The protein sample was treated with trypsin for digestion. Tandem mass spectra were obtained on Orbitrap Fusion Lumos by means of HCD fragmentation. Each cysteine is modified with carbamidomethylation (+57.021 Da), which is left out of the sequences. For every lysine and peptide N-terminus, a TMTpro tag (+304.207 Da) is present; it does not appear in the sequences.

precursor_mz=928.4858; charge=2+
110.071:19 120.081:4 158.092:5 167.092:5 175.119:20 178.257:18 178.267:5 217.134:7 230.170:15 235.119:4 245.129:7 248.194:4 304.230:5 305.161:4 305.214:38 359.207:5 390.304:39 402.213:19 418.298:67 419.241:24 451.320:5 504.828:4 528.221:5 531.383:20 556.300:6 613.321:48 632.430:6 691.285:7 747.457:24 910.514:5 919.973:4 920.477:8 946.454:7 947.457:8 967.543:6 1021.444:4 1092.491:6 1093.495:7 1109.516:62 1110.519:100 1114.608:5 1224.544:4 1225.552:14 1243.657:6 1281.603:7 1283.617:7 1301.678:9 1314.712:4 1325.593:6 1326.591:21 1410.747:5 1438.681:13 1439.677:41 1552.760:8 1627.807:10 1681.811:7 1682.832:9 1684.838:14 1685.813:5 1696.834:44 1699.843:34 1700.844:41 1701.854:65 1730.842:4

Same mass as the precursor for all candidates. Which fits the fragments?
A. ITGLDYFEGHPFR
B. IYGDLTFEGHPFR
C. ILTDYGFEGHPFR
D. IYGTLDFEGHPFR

The answer is C, ILTDYGFEGHPFR.

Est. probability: 99%
Fragment assignments: 418.298 [b1] | 1109.516 [y9] | 613.321 [y5] | 390.304 [a1] | 305.214 [intact tag] | 747.457 [b4] | 419.241 [y3] | 175.119 [y1] | 531.383 [b2] | 110.071 [H immonium] | 402.213 [y3-NH3] | 1438.681 [y12] | 920.477 [prec-NH3^2 isotope] | 947.457 [y8 isotope] | 217.134 [int PF-CO] | 1093.495 [y9-NH3 isotope] | 245.129 [int PF] | 946.454 [y8] | 1325.593 [y11] | 1243.657 [b8] | 632.430 [b3] | 967.543 [b6] | 556.300 [y4] | 1092.491 [y9-NH3] | 1114.608 [b7] | 910.514 [b5] | 158.092 [y1-NH3] | 305.161 [y2-NH3] | 919.973 [prec-NH3^2] | 120.081 [F immonium] | 235.119 [int HP] | 1224.544 [y10]